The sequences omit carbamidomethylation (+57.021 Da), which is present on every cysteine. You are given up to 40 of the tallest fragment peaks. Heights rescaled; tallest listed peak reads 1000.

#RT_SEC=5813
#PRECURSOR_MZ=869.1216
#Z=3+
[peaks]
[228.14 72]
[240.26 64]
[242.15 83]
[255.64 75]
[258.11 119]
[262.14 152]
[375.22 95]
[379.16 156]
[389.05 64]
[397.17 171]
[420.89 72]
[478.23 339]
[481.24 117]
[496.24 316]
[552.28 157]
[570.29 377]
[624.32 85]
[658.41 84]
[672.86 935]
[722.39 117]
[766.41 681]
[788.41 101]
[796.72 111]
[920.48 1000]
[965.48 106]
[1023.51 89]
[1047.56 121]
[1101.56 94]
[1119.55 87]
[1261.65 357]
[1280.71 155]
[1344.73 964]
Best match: EQLQAPVPPDSVPSLQNM[Oxidation]GLLLDK (very likely, 90%)
Explained intensity: 79%
Protein: Pre-B-cell leukemia transcription factor-interacting protein 1 (PBXIP1, Q96AQ6)
Species: Homo sapiens
Observed mass: 2604.343 Da
Residues the ladder does not order: E1-Q2, L3-A5, P6-V7, P8-S11, P13-L15, Q16-M18, G19-L21, D23-K24
Fragment annotation: 242.15 = int. QL, 258.11 = b2, 262.14 = y2, 375.22 = y3, 397.17 = int. PPDS, 481.24 = b4-H2O, 496.24 = int. PPDSV, 552.28 = b5-H2O, 570.29 = b5, 658.41 = y6, 672.86 = y12^2+, 722.39 = y13^2+, 766.41 = b7, 788.41 = y7-NH3, 920.48 = y17^2+, 1047.56 = y9, 1261.65 = b12, 1344.73 = y12

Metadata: The sample under study is from Homo sapiens. Proteins were cut into peptides with trypsin. Peptide fragmentation: HCD.